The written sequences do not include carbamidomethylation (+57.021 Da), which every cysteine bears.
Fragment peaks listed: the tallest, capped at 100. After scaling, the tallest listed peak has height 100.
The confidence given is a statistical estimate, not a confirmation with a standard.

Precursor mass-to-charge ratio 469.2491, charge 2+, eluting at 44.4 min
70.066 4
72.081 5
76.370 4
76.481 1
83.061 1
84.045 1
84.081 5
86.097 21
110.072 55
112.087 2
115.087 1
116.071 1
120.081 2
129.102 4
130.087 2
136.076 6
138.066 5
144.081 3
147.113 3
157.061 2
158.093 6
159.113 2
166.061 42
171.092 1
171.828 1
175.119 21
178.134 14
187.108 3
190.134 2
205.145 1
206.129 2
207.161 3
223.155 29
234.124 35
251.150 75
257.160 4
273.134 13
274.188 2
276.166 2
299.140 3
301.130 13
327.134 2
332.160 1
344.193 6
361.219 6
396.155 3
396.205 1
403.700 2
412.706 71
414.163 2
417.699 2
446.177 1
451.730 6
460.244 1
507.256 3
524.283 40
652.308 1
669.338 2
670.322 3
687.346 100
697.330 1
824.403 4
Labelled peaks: y5 687.346, b2 251.150, y6 2+ 412.706, immonium H 110.072, y4 524.283, a2 223.155, immonium L/I 86.097, y1 175.119, internal HY 301.130, internal HY-CO 273.134, y3 361.219, y3-NH3 344.193, y1-NH3 158.093, immonium Y 136.076, immonium V 72.081, y6 824.403, y2-NH3 257.160, internal SV 187.108, y5-NH3 670.322, internal YYS-H2O 396.155, y4-NH3 507.256, internal YY-CO 299.140, y6-H2O 2+ 403.700, y2 274.188, internal YY 327.134, y5-H2O 669.338, internal SV-CO 159.113, immonium R-NH3 112.087, internal YYS 414.163, b3-H2O 396.205, parent-H2O 2+ 460.244
Candidate peptides:
#1 LHYYSVR | secure
Mods: none | Chemical formula: C44H64N12O11 | Precursor error: +2.0 ppm | Share of listed intensity explained: 77% | Backbone bonds with an ion: 6 of 6 | Protein's organism: Segatella baroniae | Measured neutral mass: 936.484 Da | Peptide ends: one end was not made by the enzyme | Order not fixed by the main ion series: none

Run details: The origin of the sample is Segatella baroniae B14. Proteins were digested with trypsin. Instrument = Q Exactive HF; fragmentation = HCD.